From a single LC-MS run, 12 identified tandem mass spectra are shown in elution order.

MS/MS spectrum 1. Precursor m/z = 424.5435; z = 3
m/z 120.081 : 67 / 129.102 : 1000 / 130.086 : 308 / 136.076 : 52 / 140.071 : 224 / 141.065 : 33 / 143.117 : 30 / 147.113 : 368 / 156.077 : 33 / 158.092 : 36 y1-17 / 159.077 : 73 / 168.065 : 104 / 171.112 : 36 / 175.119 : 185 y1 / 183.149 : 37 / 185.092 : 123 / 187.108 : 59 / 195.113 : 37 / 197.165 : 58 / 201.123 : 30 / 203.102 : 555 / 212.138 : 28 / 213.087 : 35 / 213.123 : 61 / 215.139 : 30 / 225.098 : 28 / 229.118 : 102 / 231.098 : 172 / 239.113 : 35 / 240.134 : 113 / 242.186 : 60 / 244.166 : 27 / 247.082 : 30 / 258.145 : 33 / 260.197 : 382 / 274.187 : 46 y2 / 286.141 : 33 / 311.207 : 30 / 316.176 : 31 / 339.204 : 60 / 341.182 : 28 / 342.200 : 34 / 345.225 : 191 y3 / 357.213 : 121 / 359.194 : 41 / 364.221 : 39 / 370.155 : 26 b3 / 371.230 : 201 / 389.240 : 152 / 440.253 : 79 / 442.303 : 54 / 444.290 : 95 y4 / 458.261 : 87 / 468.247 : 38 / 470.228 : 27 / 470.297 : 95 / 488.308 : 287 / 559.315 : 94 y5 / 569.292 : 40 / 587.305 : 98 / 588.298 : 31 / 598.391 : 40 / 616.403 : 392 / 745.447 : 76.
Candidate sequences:
  MTHQSGADVAVR (confidence 90%)
Molecular formula: C51H86N18O18S; Theoretical neutral mass: 1270.6088 Da; Precursor neutral mass: 1270.609 Da; Order not shown by the fragments: M1-H3, Q4-A7

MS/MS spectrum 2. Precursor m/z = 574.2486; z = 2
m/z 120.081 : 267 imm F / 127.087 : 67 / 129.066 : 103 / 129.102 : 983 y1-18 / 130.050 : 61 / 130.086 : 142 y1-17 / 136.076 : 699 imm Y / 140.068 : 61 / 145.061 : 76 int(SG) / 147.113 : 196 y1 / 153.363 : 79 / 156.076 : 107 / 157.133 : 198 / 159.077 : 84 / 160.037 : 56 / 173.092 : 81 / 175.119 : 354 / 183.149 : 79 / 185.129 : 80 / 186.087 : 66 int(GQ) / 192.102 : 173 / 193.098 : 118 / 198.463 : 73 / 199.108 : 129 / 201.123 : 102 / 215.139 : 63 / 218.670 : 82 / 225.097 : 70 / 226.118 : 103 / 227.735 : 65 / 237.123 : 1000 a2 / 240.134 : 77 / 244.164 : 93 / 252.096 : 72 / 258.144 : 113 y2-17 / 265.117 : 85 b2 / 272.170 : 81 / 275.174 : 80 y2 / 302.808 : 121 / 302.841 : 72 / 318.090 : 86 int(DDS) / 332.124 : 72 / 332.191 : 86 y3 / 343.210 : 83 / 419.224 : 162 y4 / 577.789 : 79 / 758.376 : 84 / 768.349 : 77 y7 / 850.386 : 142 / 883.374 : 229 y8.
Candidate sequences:
  TYDDSFSGQK (confidence 99%)
Molecular formula: C49H70N12O20; Theoretical neutral mass: 1146.4829 Da; Precursor neutral mass: 1146.483 Da; Order not shown by the fragments: T1-Y2, D4-F6

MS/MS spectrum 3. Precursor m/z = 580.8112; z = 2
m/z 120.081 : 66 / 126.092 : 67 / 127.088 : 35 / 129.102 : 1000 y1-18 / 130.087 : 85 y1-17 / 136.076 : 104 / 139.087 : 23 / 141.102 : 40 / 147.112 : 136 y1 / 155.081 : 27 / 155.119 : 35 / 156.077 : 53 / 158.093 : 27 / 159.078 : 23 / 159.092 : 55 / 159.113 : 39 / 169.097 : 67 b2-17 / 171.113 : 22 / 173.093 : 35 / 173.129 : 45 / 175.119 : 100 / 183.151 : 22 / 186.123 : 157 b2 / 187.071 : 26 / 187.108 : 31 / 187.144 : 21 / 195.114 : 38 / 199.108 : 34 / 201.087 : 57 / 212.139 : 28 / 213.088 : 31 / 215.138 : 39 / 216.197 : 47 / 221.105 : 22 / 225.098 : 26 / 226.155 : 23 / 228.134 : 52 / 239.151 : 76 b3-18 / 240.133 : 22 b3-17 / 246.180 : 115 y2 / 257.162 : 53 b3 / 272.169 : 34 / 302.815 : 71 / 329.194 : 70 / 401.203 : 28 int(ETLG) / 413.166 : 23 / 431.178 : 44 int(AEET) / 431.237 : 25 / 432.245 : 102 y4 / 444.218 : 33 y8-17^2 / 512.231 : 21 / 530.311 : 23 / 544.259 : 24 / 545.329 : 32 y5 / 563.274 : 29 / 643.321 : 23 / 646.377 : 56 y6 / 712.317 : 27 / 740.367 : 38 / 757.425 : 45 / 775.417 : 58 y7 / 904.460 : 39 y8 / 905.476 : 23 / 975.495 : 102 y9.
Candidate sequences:
  GKAEETLGEVK (confidence 99%)
Molecular formula: C49H85N13O19; Theoretical neutral mass: 1159.6085 Da; Precursor neutral mass: 1159.608 Da; Order not shown by the fragments: G1-K2, G8-E9

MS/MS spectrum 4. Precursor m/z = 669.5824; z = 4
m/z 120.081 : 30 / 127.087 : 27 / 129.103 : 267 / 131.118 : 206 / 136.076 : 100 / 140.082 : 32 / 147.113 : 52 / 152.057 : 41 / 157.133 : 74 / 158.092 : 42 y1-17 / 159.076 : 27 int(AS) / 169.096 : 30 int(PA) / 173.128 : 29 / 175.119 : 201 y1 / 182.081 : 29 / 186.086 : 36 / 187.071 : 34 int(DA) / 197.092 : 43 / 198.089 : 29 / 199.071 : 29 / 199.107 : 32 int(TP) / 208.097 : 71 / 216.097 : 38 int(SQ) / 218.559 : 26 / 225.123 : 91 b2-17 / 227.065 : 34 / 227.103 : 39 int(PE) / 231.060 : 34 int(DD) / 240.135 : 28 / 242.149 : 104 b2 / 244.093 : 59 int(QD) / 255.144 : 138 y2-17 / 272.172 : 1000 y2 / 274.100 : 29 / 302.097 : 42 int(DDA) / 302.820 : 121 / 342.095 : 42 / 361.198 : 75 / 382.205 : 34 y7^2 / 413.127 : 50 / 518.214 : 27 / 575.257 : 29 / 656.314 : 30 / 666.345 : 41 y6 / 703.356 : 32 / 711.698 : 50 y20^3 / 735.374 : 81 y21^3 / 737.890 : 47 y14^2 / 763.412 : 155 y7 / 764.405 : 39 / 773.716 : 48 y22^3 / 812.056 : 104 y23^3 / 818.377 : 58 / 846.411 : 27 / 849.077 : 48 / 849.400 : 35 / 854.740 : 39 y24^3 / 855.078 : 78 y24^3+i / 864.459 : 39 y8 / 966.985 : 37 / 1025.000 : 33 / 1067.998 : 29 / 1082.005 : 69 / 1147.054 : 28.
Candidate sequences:
  IQDDAASQRSENSGPVRTPPAPEPR (confidence 90%)
Molecular formula: C110H179N37O41; Theoretical neutral mass: 2674.3059 Da; Precursor neutral mass: 2674.300 Da; Order not shown by the fragments: A6-E11, N12-R17, P20-E23

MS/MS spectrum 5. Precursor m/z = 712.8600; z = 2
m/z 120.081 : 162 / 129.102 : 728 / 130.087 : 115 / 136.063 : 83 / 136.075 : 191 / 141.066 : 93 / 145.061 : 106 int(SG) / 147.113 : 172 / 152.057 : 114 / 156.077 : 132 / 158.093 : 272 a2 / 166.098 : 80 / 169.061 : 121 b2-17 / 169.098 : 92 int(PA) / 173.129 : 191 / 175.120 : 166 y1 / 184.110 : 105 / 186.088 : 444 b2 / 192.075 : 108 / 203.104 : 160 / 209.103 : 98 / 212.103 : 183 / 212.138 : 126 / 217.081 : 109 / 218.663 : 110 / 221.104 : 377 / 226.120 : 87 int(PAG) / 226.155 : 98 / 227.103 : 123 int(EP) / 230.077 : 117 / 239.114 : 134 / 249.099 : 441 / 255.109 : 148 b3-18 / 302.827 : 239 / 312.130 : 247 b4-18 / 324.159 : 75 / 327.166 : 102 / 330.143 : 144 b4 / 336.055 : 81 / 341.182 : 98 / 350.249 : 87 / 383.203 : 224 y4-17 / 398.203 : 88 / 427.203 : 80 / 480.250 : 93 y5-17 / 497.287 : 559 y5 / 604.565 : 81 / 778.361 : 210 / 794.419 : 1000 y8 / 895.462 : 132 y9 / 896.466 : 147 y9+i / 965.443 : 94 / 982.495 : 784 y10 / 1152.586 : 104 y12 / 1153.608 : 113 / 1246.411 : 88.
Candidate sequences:
  NASGISTPAEPAGPR (confidence 99%)
Molecular formula: C59H97N19O22; Theoretical neutral mass: 1423.7056 Da; Precursor neutral mass: 1423.705 Da; Order not shown by the fragments: N1-A2, P8-E10, P11-P14

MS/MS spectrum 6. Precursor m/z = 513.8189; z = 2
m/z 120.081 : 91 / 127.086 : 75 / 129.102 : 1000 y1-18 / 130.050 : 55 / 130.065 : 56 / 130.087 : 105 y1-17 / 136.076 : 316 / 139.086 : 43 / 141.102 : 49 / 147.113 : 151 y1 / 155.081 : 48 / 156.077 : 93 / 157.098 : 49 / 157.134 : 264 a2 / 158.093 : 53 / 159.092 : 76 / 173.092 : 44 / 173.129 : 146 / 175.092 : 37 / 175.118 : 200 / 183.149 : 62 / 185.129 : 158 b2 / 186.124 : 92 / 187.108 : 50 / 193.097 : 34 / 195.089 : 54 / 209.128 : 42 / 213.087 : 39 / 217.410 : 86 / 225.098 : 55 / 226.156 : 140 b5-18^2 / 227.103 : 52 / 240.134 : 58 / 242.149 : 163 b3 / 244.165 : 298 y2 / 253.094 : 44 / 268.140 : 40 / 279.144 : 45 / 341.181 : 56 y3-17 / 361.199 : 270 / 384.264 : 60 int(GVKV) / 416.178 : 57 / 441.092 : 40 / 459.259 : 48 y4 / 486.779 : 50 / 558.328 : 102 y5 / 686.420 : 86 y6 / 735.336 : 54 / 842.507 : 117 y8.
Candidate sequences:
  ALGVKVTNPK (confidence 99%)
Molecular formula: C46H83N13O13; Theoretical neutral mass: 1025.6233 Da; Precursor neutral mass: 1025.623 Da; Order not shown by the fragments: A1-L2, T7-N8

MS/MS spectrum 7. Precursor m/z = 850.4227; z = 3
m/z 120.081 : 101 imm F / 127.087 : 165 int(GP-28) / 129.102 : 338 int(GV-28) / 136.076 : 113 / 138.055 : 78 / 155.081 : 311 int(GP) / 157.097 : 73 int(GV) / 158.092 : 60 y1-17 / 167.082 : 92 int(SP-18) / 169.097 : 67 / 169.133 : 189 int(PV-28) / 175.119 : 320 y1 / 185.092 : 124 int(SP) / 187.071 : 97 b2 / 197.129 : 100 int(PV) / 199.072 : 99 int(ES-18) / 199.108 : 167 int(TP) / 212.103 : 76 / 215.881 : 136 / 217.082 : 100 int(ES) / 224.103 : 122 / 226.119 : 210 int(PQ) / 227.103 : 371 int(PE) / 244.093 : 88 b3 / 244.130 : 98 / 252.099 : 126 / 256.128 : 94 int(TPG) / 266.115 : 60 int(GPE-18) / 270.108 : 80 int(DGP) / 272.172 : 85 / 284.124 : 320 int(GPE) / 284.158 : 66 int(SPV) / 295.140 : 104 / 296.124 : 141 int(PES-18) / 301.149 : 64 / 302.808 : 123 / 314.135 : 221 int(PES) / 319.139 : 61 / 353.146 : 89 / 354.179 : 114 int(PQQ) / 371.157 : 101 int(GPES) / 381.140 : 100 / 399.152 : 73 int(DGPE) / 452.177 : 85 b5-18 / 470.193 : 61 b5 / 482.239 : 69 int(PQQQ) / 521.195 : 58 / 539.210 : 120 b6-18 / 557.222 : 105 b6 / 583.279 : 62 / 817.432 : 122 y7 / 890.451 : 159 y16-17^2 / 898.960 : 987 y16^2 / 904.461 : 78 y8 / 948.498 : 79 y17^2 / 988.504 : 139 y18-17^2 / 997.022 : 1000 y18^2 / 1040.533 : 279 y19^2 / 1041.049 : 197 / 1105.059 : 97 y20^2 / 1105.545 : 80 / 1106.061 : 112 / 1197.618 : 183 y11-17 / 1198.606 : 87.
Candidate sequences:
  ADGPESPVPQQQTPGRSPFQNGVR (confidence 90%)
Molecular formula: C108H169N35O37; Theoretical neutral mass: 2548.2419 Da; Precursor neutral mass: 2548.246 Da; Order not shown by the fragments: A1-D2, P9-R16, P18-V23

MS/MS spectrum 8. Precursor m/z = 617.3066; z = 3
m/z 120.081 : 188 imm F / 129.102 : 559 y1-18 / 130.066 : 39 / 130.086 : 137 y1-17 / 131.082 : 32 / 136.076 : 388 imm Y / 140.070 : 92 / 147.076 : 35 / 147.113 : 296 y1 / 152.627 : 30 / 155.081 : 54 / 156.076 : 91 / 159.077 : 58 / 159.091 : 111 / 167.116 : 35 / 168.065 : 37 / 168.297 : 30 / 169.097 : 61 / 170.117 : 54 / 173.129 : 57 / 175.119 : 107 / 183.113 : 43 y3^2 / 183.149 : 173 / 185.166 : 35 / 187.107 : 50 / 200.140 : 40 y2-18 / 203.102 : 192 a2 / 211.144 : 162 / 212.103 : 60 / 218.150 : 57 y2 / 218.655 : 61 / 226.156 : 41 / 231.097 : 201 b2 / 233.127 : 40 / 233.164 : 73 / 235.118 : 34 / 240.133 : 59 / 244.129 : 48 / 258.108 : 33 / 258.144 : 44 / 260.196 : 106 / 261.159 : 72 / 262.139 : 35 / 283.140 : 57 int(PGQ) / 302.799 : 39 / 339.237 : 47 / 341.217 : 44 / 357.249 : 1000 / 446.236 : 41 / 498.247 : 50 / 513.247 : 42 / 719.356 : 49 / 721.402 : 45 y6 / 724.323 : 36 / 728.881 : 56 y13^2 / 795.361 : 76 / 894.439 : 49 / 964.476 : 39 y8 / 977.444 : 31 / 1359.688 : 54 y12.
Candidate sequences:
  TEYPPGQLQDREAFAK (confidence 99%)
Molecular formula: C82H124N22O27; Theoretical neutral mass: 1848.9006 Da; Precursor neutral mass: 1848.898 Da; Order not shown by the fragments: T1-E2, P5-L8, Q9-D10, R11-A13

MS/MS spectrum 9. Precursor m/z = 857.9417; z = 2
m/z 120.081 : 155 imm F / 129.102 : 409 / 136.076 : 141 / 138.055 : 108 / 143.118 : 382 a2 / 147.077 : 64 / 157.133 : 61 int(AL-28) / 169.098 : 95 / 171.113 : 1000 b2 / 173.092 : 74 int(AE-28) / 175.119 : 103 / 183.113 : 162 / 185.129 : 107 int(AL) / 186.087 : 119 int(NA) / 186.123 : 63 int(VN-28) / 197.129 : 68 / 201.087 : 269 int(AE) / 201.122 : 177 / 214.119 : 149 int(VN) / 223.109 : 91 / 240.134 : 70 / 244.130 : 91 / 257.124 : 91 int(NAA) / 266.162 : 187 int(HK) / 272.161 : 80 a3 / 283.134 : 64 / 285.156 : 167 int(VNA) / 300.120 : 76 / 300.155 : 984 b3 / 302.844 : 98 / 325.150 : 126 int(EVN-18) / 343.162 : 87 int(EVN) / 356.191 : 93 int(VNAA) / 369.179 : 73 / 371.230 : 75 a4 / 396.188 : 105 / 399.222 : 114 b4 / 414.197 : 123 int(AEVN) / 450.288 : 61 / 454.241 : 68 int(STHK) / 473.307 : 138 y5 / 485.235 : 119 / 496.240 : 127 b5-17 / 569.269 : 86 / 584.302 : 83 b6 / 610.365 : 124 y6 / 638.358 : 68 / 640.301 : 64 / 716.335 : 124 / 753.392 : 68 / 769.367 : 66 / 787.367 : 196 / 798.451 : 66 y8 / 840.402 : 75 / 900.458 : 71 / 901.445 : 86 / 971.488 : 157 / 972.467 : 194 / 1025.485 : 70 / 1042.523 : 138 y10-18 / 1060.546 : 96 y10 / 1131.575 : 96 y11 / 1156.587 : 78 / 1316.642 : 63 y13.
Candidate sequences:
  VAEVNAAFDSTHKALAA (confidence 99%)
Molecular formula: C75H119N21O25; Theoretical neutral mass: 1713.8686 Da; Precursor neutral mass: 1713.869 Da; Order not shown by the fragments: V1-A2, N5-A6, F8-D9, S10-T11, K13-A17

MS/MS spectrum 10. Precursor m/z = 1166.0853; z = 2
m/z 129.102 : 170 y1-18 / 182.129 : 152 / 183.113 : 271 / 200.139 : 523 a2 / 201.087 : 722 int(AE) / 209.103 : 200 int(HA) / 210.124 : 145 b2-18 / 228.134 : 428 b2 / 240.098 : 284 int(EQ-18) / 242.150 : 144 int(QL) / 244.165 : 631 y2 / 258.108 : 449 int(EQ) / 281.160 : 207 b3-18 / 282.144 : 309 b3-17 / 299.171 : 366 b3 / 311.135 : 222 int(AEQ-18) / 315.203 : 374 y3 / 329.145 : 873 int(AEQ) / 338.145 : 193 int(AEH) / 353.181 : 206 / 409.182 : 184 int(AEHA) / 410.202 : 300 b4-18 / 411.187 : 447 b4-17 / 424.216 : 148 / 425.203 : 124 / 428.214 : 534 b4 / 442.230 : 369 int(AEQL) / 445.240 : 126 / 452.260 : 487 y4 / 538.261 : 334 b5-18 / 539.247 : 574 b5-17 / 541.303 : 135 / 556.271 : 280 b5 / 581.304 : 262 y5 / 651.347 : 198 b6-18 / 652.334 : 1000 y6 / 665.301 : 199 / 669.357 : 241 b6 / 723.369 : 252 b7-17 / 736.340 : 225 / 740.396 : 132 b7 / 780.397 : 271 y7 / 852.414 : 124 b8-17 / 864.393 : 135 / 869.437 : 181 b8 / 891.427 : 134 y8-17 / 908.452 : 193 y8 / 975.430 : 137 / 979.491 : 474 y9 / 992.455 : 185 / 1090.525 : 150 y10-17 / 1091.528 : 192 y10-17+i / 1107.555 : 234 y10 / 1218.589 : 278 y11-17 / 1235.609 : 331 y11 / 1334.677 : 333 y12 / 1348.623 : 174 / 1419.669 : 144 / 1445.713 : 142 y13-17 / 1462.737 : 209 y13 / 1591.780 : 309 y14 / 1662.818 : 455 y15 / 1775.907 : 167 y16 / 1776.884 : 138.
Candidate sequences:
  QVAEQLAEQVQQAQQAEHAPK (confidence 99%)
Molecular formula: C98H159N31O35; Theoretical neutral mass: 2330.1615 Da; Precursor neutral mass: 2330.156 Da; Order not shown by the fragments: Q1-V2, P20-K21

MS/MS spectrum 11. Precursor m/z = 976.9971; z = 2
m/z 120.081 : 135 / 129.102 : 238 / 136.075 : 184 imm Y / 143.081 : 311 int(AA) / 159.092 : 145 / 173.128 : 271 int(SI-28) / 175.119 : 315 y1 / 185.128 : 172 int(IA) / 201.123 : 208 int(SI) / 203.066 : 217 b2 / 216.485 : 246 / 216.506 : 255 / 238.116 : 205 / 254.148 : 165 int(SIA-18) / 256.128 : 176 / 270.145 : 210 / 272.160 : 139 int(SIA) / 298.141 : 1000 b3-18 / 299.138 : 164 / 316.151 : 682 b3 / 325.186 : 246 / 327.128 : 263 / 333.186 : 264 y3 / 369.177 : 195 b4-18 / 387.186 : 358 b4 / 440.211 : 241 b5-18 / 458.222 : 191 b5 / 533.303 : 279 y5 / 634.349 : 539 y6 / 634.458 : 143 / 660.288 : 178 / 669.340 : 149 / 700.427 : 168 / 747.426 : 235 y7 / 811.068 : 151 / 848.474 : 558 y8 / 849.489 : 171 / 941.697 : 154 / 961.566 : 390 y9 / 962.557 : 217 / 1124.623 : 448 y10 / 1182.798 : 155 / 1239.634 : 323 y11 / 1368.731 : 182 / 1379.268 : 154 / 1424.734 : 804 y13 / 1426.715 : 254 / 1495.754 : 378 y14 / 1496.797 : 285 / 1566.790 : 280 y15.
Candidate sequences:
  DSIAAAGQDYLTITSLSAR (confidence 99%)
Molecular formula: C83H137N23O31; Theoretical neutral mass: 1951.9851 Da; Precursor neutral mass: 1951.980 Da; Order not shown by the fragments: D1-S2, G7-Q8, S15-L16, S17-A18

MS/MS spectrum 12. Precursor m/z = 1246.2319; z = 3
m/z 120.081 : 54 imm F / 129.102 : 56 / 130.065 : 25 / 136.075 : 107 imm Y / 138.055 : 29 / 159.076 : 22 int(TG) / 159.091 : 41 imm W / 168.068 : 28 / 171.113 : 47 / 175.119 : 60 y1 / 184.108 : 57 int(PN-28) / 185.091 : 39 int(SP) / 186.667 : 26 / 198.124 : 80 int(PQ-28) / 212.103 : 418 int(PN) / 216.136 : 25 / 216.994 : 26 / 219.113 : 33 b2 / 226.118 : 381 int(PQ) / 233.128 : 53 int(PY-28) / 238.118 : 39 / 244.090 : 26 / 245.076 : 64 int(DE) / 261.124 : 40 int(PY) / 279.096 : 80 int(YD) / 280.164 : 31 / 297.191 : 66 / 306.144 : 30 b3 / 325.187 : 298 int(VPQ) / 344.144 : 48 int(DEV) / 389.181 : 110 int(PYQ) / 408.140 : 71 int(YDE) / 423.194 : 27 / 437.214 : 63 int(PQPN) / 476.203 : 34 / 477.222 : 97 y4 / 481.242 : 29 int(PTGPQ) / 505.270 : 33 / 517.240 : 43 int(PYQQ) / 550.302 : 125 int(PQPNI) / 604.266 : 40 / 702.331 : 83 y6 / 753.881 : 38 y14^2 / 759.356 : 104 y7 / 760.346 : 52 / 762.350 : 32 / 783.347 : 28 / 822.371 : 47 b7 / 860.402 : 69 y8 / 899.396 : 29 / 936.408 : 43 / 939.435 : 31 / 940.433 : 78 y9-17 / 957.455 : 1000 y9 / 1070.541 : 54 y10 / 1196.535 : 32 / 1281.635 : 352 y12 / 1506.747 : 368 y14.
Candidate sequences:
  AFSPYQQGGPTSWEGMYDEVPQPNIPTGPQGMNR (confidence 90%)
Molecular formula: C164H238N44O53S2; Theoretical neutral mass: 3735.6722 Da; Precursor neutral mass: 3735.674 Da; Order not shown by the fragments: A1-F2, P4-Q7, G8-V20, P21-Q22, P23-N24, P29-Q30, G31-N33

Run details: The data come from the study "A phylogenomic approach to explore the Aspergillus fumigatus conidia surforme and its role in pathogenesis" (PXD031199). Trypsin shaving of the conidial surface of four Aspergillus species (A. fumigatus, A. fischeri, A. oerlinghausenensis, A. lentulus) in resting and swollen (4 h germinated) conidia. The aim is to find surface proteins unique to A. fumigatus. Three biological replicates per species. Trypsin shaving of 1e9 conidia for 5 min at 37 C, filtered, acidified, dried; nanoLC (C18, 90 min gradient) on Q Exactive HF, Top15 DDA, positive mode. Sample details: material: conidial surface peptides (trypsin shaving); medium: potato dextrose agar. Digestion: trypsin. Instrument used: Q Exactive HF.